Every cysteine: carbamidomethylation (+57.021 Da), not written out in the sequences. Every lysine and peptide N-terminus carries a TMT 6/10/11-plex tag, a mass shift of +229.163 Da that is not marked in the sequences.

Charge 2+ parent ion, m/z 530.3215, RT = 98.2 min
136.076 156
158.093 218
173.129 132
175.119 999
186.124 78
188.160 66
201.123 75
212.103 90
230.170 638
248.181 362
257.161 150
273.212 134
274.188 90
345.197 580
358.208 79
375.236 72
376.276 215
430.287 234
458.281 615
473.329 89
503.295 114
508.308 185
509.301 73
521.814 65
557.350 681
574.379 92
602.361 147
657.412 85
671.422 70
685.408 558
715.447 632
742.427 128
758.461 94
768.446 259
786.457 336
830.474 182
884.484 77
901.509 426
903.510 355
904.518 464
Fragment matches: 175.119 -> y1 +R; 274.188 -> y2 +V; 375.236 -> y3 +T; 503.295 -> y4 +Q; 602.361 -> y5 +V; 715.447 -> y6 +I; 345.197 -> b1 +D; 458.281 -> b2 +I; 557.350 -> b3 +V; 685.408 -> b4 +Q; 786.457 -> b5 +T; 158.093 -> y1-NH3; 257.161 -> y2-NH3; 358.208 -> y3-NH3; 768.446 -> b5-H2O; 430.287 -> a2; 657.412 -> a4; 758.461 -> a5; 521.814 -> precursor-NH3 2+; 173.129 -> internal-TV-CO; 201.123 -> internal-TV; 230.170 -> whole tag
Candidates, best first:
  DIVQTVR - 0.99
Modifications: only the fixed ones
Chemical formula: C43[13C]4H83N12[15N]O14
Calculated monoisotopic mass: 1058.6287 Da
Error: -0.2 ppm
Explained intensity: 68%
Cleavages seen: 6 of 6
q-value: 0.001
Protein match: Terminal nucleotidyltransferase 5C (TENT5C, Q5VWP2)
Position in protein: 50-56
Taxon: Homo sapiens
Measured neutral mass: 1058.628 Da

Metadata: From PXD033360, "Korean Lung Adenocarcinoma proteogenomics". Taxon: Homo sapiens. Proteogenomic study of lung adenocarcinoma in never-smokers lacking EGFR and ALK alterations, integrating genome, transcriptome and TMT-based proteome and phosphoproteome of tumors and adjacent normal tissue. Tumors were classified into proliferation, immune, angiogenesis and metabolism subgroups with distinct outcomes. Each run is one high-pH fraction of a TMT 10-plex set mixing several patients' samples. Experimental condition: material: lung tissue; clinical group: never-smoker lung adenocarcinoma without EGFR or ALK alteration; extract: tryptic peptides, high-pH reversed-phase fraction, global proteome; fraction: 10. Proteins were proteolysed with trypsin. The fragmentation method was HCD, and the measurements were made on Q Exactive.